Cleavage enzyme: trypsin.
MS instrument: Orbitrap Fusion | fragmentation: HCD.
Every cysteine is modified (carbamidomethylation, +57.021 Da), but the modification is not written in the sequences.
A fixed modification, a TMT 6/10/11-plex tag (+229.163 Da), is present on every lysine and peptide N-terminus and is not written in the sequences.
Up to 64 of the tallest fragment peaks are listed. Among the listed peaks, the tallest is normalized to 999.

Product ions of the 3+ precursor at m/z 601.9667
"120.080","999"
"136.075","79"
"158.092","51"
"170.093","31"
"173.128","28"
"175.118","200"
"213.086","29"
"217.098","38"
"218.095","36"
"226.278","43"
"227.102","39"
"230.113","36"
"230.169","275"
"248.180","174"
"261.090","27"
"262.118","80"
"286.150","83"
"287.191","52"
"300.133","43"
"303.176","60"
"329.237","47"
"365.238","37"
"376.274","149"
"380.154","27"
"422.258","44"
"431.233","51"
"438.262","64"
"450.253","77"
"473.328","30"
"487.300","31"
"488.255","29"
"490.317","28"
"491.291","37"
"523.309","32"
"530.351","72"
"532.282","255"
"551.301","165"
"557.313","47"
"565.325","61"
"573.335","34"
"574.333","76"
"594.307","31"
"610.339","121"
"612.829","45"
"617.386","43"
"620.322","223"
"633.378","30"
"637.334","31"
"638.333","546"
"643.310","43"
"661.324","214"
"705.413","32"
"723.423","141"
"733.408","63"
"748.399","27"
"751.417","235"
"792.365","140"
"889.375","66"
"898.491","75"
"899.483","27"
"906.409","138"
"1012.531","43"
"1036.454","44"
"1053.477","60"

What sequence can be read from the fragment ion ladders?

From precursor m/z 601.9667 and charge 3+, the neutral mass comes to 1802.878 Da.

y fragments, read from the C-terminus, starting with one water and one proton (19.018):
y1 175.118: +156.100 = R
y2 303.176: +128.058 = Q
y3 431.233: +128.057 = Q
y4 532.282: +101.049 = T
y5 661.324: +129.042 = E
y6 792.365: +131.041 = M
y7 906.409: +114.044 = N
y8 1053.477: +147.068 = F
The gap from the last y ion to the whole peptide (MH+) is 750.41, which corresponds to an unresolved gap

Here is the b series, read from the N-terminus and starting from a proton (1.007):
b1 287.191: +286.184 = G with the terminal +229.16
b2 450.253: +163.062 = Y
b3 551.301: +101.048 = T
b4 638.333: +87.032 = S
b5 751.417: +113.084 = L/I
b6 898.491: +147.074 = F
b7 1012.531: +114.040 = N

The matched peptide reads GYTSIFNMETQQR and has a calculated mass of 1802.882 Da. Note that the steps do not separate L from I.

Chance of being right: 99%
Marked peaks: 120.080 is imm. F | 136.075 is imm. Y | 158.092 is y1-NH3 | 175.118 is y1 | 230.113 is int TQ | 230.169 is cleaved tag | 261.090 is int ME | 262.118 is int FN | 286.150 is y2-NH3 | 287.191 is b1 | 303.176 is y2 | 422.258 is a2 | 431.233 is y3 | 450.253 is b2 | 523.309 is a3 | 532.282 is y4 | 551.301 is b3 | 610.339 is a4 | 620.322 is b4-H2O | 638.333 is b4 | 643.310 is y5-H2O | 661.324 is y5 | 723.423 is a5 | 733.408 is b5-H2O | 751.417 is b5 | 792.365 is y6 | 889.375 is y7-NH3 | 898.491 is b6 | 906.409 is y7 | 1012.531 is b7 | 1036.454 is y8-NH3 | 1053.477 is y8